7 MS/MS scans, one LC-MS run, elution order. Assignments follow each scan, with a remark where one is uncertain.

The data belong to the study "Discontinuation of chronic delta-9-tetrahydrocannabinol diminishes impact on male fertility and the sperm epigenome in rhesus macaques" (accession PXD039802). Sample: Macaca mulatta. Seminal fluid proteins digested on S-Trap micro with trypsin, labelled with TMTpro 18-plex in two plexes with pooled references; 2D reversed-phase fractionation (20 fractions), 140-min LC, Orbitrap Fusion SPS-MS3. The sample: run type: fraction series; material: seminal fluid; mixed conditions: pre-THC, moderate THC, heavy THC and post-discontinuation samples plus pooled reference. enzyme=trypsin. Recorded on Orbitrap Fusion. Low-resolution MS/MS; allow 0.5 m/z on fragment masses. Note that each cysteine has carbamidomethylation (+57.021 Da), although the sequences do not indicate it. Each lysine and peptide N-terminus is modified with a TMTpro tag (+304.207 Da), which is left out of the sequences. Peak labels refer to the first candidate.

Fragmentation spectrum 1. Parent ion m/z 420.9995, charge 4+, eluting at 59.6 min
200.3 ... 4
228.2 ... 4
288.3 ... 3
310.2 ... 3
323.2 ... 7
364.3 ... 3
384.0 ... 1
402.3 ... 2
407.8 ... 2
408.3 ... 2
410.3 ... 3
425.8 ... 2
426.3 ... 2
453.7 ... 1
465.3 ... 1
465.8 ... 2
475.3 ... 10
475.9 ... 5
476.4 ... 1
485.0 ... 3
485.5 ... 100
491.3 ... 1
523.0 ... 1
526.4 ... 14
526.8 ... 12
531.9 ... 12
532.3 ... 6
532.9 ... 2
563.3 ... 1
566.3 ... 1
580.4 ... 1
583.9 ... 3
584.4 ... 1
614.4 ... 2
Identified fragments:
y2: 288.3
y8++: 425.8
y9++: 475.3
y10++: 531.9
b2: 532.3
Hits:
  NLSLVVHGPGDLR [strong, 90%]
Calculated monoisotopic mass: 1679.9643 Da
Bonds covered: 5 of 12

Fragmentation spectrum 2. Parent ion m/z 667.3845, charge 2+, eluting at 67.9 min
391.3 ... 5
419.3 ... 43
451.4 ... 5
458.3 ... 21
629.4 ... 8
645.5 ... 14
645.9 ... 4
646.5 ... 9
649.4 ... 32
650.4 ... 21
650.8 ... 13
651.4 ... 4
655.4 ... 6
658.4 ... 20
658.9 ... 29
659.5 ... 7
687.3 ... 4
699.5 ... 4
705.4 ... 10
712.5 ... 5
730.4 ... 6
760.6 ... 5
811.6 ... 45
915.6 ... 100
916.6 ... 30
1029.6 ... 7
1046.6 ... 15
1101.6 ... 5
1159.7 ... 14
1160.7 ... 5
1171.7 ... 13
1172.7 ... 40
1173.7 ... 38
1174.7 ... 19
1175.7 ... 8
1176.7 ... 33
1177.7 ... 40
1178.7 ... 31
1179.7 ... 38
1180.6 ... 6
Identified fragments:
y6: 705.4
y8: 915.6
y8++: 458.3
b3: 629.4
b4: 730.4
b7: 1046.6
b8: 1159.7
y6-H2O: 687.3
b4-H2O: 712.5
b7-NH3: 1029.6
a1: 391.3
y3 or b1: 419.3
prec-H2O++: 658.4
y8 isotope: 916.6
b8 isotope: 1160.7
Hits:
  NPLTNAMIR [very strong, 99%]
Calculated monoisotopic mass: 1332.7508 Da
Bonds covered: 5 of 8

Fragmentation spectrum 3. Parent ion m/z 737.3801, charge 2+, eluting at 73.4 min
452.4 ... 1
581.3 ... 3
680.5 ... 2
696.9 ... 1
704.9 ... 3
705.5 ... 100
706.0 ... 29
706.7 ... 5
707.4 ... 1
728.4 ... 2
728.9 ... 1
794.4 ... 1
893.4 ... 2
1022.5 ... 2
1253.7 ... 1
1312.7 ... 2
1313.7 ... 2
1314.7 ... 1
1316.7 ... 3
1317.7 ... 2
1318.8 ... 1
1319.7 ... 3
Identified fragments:
b1: 452.4
b2: 581.3
b3: 680.5
Hits:
  FEVWNAM[+15.9949]TR [strong, 90%]
Calculated monoisotopic mass: 1472.7407 Da
Bonds covered: 3 of 8

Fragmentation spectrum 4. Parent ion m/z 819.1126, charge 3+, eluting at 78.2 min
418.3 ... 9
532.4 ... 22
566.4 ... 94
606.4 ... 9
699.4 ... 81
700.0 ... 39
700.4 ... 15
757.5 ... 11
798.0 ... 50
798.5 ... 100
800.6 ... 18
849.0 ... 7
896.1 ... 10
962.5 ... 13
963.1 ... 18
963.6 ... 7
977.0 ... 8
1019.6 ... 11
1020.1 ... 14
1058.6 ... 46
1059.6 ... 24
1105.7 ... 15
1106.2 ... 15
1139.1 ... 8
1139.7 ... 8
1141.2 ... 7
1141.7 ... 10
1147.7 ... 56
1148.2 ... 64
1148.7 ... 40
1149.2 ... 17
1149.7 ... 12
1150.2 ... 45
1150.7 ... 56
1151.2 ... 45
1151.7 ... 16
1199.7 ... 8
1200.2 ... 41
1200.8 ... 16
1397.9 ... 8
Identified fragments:
y7++: 606.4
y9: 1397.9
y9++: 699.4
y13++: 962.5
y14++: 1019.6
b1: 418.3
b2: 532.4
b4: 757.5
b6: 1058.6
b11++: 977.0
b13++: 1105.7
b14++: 1141.2
b6 isotope: 1059.6
Hits:
  LNPQWDGEKLYQEAR [very strong, 99%]
Calculated monoisotopic mass: 2454.3153 Da
Bonds covered: 8 of 14

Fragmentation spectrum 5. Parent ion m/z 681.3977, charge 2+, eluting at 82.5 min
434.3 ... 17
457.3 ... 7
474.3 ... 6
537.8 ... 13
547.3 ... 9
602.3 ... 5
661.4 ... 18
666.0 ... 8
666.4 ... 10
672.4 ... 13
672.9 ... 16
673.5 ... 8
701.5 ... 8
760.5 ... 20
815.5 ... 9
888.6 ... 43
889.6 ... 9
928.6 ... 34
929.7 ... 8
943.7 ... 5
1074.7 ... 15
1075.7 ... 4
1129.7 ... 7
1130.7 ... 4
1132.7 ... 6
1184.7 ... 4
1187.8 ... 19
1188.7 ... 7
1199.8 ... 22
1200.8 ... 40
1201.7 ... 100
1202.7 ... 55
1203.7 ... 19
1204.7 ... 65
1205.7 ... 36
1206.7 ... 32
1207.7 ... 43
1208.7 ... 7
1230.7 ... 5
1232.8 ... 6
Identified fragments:
y3: 474.3
y4: 602.3
y5: 701.5
y6: 815.5
y7: 928.6
b1: 434.3
b2: 547.3
b3: 661.4
b4: 760.5
b5: 888.6
b6: 1074.7
b7: 1187.8
y3-NH3: 457.3
prec-H2O++: 672.4
b5 isotope: 889.6
y7 isotope: 929.7
b6 isotope: 1075.7
b7 isotope: 1188.7
Hits:
  ELNVQWLR [very strong, 99%]
Calculated monoisotopic mass: 1360.7788 Da
Bonds covered: 7 of 7

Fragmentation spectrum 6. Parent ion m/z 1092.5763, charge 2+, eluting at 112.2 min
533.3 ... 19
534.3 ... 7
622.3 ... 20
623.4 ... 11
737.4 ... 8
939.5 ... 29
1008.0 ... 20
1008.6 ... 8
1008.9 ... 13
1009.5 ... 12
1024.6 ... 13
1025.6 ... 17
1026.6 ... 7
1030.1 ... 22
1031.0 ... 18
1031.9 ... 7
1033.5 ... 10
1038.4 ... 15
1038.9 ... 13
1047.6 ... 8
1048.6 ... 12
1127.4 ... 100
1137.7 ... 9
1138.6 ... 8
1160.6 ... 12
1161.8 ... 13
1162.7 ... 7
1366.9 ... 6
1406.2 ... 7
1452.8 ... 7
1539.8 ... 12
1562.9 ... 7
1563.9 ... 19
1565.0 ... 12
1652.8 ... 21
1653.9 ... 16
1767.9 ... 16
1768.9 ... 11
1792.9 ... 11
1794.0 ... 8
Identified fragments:
y5: 622.3
y6: 737.4
y9: 1024.6
y10: 1137.7
b2: 533.3
b7: 1047.6
b8: 1160.6
b12: 1562.9
b2 isotope: 534.3
y5 isotope: 623.4
y10 isotope: 1138.6
Hits:
  IDLSSNLISSIDNDAFR [strong, 90%]
Calculated monoisotopic mass: 2183.1395 Da
Bonds covered: 5 of 16

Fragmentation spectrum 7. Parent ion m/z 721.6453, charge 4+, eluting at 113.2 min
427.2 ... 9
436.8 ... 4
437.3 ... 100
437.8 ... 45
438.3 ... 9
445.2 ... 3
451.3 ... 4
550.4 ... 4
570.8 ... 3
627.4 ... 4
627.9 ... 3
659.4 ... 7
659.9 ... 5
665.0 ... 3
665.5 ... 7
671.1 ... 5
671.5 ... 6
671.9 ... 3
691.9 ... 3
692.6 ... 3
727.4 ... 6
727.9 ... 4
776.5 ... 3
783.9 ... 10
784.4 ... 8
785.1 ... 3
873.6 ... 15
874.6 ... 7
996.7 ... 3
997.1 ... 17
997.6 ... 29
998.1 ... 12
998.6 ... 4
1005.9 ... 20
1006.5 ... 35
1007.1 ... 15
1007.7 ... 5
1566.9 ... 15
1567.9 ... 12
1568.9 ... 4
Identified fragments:
y1: 451.3
y2: 550.4
y4: 776.5
y5: 873.6
y5++: 437.3
y9++: 659.4
b11++: 691.9
b12++: 727.4
b13: 1566.9
b13++: 783.9
b17++: 1006.5
b2-H2O: 445.2
b17-H2O++: 997.1
y5 isotope: 874.6
b13 isotope: 1567.9
Hits:
  GTEAAGAMFLEAIPM[+15.9949]SIPPEVK [weak, 60%]